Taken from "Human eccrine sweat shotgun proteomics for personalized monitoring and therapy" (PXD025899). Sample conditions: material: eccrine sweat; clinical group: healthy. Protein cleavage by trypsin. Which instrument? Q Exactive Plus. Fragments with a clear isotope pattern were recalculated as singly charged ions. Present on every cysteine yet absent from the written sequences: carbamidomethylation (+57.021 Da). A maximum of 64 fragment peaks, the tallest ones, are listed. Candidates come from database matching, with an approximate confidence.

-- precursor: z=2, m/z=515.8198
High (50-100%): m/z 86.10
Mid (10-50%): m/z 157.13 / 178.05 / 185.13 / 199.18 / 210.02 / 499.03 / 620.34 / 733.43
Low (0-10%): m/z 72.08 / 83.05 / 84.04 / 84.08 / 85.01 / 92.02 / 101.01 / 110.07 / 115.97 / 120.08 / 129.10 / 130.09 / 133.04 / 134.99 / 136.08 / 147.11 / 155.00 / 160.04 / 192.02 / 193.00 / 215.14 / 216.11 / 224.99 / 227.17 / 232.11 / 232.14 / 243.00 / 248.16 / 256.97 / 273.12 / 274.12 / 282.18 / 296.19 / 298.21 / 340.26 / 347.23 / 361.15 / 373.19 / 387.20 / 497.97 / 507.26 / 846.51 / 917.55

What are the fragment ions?
147.11: y1 +K | 248.16: y2 +T | 347.23: y3 +V | 507.26: y4 +C | 620.34: y5 +L | 733.43: y6 +I | 846.51: y7 +L | 917.55: y8 +A | 185.13: b2 +LA | 298.21: b3 +L | 129.10: y1-H2O | 130.09: y1-NH3 | 157.13: a2 | 199.18: internal LI-CO | 227.17: internal LI | 274.12: internal LC | 340.26: internal LIL | 361.15: internal CVT | 373.19: internal LCV | 387.20: internal ILC | 72.08: immonium V | 84.08: immonium K-NH3 | 86.10: immonium L/I | 133.04: immonium C(cam)

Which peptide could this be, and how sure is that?
LALILCVTK - secure

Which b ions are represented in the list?
b2 and b3.

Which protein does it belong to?
Caspase-14 (CASP14, P31944), residues 19 to 27.

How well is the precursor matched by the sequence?
Calculation gives m/z 515.8201, hence an error of -0.6 ppm.

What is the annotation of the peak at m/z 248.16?
m/z 248.16, ion y2, the last 2 residues (TK), charge 1+.